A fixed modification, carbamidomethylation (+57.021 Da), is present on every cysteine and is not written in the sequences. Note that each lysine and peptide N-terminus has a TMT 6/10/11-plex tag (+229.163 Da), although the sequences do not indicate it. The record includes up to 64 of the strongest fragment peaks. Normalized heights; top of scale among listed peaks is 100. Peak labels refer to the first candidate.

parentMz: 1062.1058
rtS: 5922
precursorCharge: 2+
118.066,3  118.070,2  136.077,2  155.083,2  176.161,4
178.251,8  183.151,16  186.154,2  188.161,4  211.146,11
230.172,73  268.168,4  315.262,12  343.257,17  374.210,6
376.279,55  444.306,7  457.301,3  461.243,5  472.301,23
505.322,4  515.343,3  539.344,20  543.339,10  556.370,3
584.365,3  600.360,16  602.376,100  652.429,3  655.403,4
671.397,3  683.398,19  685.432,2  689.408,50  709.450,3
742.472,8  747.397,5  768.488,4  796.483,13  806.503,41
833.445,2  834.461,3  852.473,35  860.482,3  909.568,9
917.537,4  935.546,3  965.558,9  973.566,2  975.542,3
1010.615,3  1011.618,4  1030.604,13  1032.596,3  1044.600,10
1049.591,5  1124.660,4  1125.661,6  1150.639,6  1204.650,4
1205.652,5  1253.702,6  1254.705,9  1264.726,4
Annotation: 376.279: y1; 539.344: y2; 652.429: y3; 709.450: y4; 806.503: y5; 935.546: y6; 1049.591: y7; 1150.639: y8; 343.257: b1; 472.301: b2; 543.339: b3; 600.360: b4; 747.397: b5; 860.482: b6; 973.566: b7; 917.537: y6-H2O; 683.398: b5-CH4SO; 796.483: b6-CH4SO; 909.568: b7-CH4SO; 1010.615: b8-CH4SO; 1124.660: b9-CH4SO; 1253.702: b10-CH4SO; 315.262: a1; 444.306: a2; 515.343: a3; 268.168: PGI internal; 136.077: imm. Y; 230.172: cleaved tag; 1125.661: b9-CH4SO isotope; 1254.705: b10-CH4SO isotope
Proposed peptides:
#1 LEAGM[Oxidation]ILTNEPGIYK 0.99
Modifications: oxidation on M5
Formula: C90[13C]8H161N19[15N]2O28S
Mass error: +10.4 ppm
Matched intensity: 53%
Taxon: Desulfitobacterium hafniense
Observed mass: 2122.197 Da
Order not fixed by the main ion series: none

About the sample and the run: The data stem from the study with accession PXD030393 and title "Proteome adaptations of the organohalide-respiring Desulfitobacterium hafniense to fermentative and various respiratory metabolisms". The material is from Desulfitobacterium hafniense DCB-2. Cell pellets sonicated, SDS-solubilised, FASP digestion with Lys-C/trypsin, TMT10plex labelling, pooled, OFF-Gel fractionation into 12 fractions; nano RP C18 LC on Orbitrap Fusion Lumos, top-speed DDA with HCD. The sample: strain: DCB-2; material: cells; extract: OFF-Gel peptide fraction; fraction: 02. Digestion enzyme: trypsin. Data were collected with HCD fragmentation on Orbitrap Fusion Lumos.